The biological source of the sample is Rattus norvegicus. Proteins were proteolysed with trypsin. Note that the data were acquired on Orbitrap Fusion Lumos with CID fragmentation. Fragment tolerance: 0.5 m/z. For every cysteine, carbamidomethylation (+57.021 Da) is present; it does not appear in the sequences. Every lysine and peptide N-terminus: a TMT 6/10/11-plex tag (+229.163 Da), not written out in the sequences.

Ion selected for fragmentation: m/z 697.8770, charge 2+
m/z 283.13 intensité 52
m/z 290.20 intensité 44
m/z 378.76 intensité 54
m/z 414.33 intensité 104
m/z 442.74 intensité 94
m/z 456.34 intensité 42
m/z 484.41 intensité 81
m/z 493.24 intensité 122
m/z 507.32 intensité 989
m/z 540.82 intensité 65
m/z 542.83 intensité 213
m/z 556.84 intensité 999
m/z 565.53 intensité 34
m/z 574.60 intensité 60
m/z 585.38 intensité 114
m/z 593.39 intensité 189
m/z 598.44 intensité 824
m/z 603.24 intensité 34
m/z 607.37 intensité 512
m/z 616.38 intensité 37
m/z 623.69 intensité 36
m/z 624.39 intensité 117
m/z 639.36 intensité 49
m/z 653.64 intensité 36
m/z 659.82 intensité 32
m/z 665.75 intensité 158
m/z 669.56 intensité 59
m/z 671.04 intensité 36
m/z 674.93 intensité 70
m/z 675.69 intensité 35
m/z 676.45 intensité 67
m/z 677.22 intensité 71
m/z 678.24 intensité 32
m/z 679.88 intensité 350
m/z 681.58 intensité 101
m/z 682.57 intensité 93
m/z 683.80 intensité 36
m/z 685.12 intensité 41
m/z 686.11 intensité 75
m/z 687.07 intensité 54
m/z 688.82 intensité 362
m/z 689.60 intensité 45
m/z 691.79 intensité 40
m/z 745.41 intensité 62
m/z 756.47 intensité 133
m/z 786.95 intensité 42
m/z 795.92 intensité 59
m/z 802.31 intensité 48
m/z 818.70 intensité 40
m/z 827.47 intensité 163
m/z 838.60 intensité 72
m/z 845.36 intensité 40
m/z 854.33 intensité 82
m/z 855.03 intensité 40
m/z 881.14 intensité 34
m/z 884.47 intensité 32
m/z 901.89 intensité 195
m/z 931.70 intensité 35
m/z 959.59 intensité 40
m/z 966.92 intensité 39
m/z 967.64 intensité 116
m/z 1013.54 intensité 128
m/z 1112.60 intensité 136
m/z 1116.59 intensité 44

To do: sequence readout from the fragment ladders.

Precursor m/z 697.8770, charge 2+, neutral mass 1393.739 Da.

y series, reading in from the C-terminus, initial value water plus a proton (19.018):
y2 283.13: +264.11 = possibly T + Y
y 639.36: +356.23 = a gap (residues unknown)
y 802.31: +162.95 = Y
Remainder from the last y ion to MH+: 592.44 = a gap (residues unknown)

b ladder as read from the N-terminus, with a proton (1.007) as the base:
b2 456.34: +455.33 = possibly E + P, or L/I + L/I, after taking off the terminal +229.16
b3 593.39: +137.05 = H
b4 756.47: +163.08 = Y
b5 827.47: +71.00 = A
b6 884.47: +57.00 = G
b7 1013.54: +129.07 = E
b8 1112.60: +99.06 = V
Gap from the last b ion to MH+ - H2O: 264.14 = possibly T + Y

The steps fix <455.33>HYAGEV<264.11>, where a mass stands for residues that they leave open.

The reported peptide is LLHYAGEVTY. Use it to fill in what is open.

[+229.1629]-LL accounts for the 455.33 gap (calc. 455.331).
TY accounts for the 264.11 gap (calc. 264.111).
Calculated mass 1393.744 Da; observed 1393.739 Da.

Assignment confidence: high
Identified fragments:
556.84,b8++
507.32,b7++
598.44,b9-H2O++
607.37,b9++
688.82,parent-H2O++
593.39,b3+
827.47,b5+
1112.60,b8+
756.47,b4+
1013.54,b7+
493.24,y4-H2O+
414.33,b5++
442.74,b6++
283.13,y2+
639.36,y6+
802.31,y7+
456.34,b2+
565.53,a3+
884.47,b6+